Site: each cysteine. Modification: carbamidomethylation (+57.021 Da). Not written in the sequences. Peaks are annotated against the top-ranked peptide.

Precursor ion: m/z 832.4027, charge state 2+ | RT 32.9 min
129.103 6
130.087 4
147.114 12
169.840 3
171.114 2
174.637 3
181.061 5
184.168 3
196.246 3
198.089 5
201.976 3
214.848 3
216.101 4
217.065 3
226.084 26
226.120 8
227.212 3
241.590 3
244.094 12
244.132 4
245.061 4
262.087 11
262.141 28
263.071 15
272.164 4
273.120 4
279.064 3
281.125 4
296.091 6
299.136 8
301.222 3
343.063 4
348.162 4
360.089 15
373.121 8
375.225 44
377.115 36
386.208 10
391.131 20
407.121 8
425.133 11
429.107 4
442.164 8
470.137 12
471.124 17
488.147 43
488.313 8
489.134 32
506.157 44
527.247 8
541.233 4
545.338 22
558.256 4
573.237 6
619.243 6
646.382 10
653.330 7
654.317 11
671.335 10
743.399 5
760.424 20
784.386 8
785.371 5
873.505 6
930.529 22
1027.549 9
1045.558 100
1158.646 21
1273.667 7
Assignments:
mz,ion
147.114,y1+ +K
262.141,y2+ +D
375.225,y3+ +I
488.313,y4+ +I
545.338,y5+ +G
646.382,y6+ +T
760.424,y7+ +N
873.505,y8+ +I
930.529,y9+ +G
1045.558,y10+ +D
1158.646,y11+ +I
1273.667,y12+ +D
244.094,b2+ +[+42.0106]-SN
391.131,b3+ +M[+15.9949]
506.157,b4+ +D
619.243,b5+ +I
129.103,y1-H2O+
130.087,y1-NH3+
244.132,y2-H2O+
743.399,y7-NH3+
1027.549,y10-H2O+
226.084,b2-H2O+
373.121,b3-H2O+
488.147,b4-H2O+
489.134,b4-NH3+
216.101,a2+
171.114,GI internal
262.087,NM[+15.9949] internal
263.071,M[+15.9949]D internal
272.164,TGI internal
273.120,NTG internal
377.115,NM[+15.9949]D internal
386.208,GINT internal
Putative IDs:
- [+42.0106]-SNM[+15.9949]DIDGINTGIIDK | almost certain
Formula: C68H114N18O28S
Precursor mass error: +8.3 ppm
Bonds covered: 13 of 14
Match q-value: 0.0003
Protein match: Nucleoprotein (NP, A0A2R3ZNH9)
Species: Influenza B
Residues whose order the peaks leave open: S1-N2

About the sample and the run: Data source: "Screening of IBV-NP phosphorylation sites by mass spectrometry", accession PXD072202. Organisms in this study: Influenza B virus and Influenza B virus (B/Yamanashi/61/2008). The study asks how the cellular phosphatase PPM1G regulates influenza virus nucleoprotein (NP) phosphorylation, polymerization and degradation during viral replication. This dataset is a single in-gel digest run used to map phosphorylation sites on influenza B virus NP. The sample: strain: B/Yamanashi/61/2008; extract: in-gel tryptic digest. Digestion of the proteins employed trypsin. Data acquired on Q Exactive.